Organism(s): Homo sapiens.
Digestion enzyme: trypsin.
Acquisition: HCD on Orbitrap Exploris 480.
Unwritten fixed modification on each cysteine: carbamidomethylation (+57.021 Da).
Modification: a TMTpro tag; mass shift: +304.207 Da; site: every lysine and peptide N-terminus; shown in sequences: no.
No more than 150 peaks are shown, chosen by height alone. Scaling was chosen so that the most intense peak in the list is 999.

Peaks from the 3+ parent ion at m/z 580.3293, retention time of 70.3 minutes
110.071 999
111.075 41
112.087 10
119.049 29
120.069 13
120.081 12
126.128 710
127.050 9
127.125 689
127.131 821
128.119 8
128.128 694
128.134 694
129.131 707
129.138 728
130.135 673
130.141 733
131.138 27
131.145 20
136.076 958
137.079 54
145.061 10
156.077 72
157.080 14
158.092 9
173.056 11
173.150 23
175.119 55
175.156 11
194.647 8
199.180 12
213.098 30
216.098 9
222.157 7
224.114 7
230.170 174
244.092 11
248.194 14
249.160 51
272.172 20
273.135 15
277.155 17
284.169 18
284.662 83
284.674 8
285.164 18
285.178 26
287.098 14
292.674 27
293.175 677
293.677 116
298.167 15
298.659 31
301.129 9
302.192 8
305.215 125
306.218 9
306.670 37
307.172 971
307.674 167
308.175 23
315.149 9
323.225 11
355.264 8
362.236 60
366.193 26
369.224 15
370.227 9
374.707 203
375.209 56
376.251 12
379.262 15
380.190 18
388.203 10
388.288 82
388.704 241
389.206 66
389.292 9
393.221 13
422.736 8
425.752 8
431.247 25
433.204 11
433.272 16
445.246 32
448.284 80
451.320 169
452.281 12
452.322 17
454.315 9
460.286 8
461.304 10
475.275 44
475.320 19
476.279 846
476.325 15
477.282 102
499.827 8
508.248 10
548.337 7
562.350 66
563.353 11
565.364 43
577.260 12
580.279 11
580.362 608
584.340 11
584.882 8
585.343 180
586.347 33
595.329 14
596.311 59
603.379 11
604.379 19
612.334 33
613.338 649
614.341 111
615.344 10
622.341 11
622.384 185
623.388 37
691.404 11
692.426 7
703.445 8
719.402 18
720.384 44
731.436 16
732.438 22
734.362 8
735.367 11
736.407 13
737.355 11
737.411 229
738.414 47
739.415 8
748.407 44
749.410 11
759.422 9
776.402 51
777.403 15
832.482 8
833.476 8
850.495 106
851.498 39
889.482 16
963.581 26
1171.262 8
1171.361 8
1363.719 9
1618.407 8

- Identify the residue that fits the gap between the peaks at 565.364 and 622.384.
  The observed gap, 57.020, agrees with the residue mass of glycine (G), 57.021.

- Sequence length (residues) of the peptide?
  10 residues.

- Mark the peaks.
  110.071: imm(H); 307.172: b_3²⁺; 136.076: imm(Y); 476.279: b_2; 127.131: reporter ion; 130.141: reporter ion; 129.138: reporter ion; 126.128: reporter ion; 129.131: reporter ion; 128.134: reporter ion; 128.128: reporter ion; 127.125: reporter ion; 130.135: reporter ion; 613.338: b_3; 388.704: b_4²⁺; 737.411: y_4; 622.384: y_3; 585.343: a_3; 451.320: y_1; 307.674: b_3²⁺ M+1; 305.215: cleaved tag; 614.341: b_3 M+1; 850.495: y_5; 477.282: b_2 M+1; 448.284: a_2; 389.206: b_4²⁺ M+1; 362.236: b_1; 596.311: b_3-NH3; 137.079: imm(Y) M+1; 776.402: b_4; 249.160: int(YI-CO); 738.414: y_4 M+1; 748.407: a_4; 720.384: y_4-NH3; 565.364: y_2; 111.075: imm(H) M+1; 851.498: y_5 M+1; 623.388: y_3 M+1; 586.347: a_3 M+1; 445.246: b_5²⁺; 298.659: b_3-NH3²⁺; 131.138: reporter ion; 963.581: y_6; 308.175: b_3²⁺ M+2; 131.145: reporter ion; 380.190: b_4-NH3²⁺; 719.402: y_4-H2O; 452.322: y_1 M+1; 277.155: int(YI); 889.482: b_5; 777.403: b_4 M+1; 273.135: int(HY-CO); 298.167: b_3-H2O²⁺; 287.098: int(N[+0.9840]GN); 595.329: b_3-H2O; 749.410: a_4 M+1; 173.056: int(N[+0.9840]G); 615.344: b_3 M+2; 145.061: int(N[+0.9840]G-CO); 301.129: int(HY); 306.218: cleaved tag M+1; 833.476: y_5-NH3; 739.415: y_4 M+2; 425.752: y_5²⁺; 548.337: y_2-NH3

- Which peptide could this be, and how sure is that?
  {"GNHYILN[+0.9840]GNK": "99%"}

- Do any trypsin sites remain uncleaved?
  It has none.